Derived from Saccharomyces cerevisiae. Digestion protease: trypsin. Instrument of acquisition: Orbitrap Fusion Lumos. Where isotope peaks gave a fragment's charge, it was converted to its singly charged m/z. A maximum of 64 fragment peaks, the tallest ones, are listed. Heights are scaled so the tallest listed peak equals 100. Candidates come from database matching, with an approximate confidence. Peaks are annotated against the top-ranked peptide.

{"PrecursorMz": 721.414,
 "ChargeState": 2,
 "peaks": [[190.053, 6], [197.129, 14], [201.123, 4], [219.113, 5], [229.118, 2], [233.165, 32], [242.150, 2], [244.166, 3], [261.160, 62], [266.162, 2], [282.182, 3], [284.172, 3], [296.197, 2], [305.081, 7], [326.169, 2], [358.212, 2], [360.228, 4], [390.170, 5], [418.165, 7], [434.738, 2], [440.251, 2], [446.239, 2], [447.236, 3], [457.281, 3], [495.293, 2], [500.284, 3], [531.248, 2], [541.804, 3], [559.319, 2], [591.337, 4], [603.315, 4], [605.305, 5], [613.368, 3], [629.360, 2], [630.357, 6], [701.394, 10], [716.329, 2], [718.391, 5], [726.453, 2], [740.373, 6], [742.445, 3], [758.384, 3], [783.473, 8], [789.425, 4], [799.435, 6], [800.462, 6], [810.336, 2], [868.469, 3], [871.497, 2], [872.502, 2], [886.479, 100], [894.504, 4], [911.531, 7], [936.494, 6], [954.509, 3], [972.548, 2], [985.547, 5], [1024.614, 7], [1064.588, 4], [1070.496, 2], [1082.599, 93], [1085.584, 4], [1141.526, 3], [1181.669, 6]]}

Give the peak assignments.
197.129 is int(VP), 201.123 is int(LS), 233.165 is a2+, 261.160 is b2+, 266.162 is y2-H2O+, 282.182 is int(PAL), 284.172 is y2+, 296.197 is int(VPV), 360.228 is b3+, 434.738 is y8-H2O++, 440.251 is int(PALSA), 447.236 is y3+, 457.281 is b4+, 541.804 is y10++, 591.337 is y11++, 603.315 is int(PALSAY), 605.305 is y5+, 718.391 is y6+, 789.425 is y7+, 868.469 is y8-H2O+, 886.479 is y8+, 985.547 is y9+, 1064.588 is y10-H2O+, 1082.599 is y10+, 1181.669 is y11+

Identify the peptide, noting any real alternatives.
LFVPVPALSAYHK
Estimated confidence: near certain, 99%
Lower-ranked matches: none found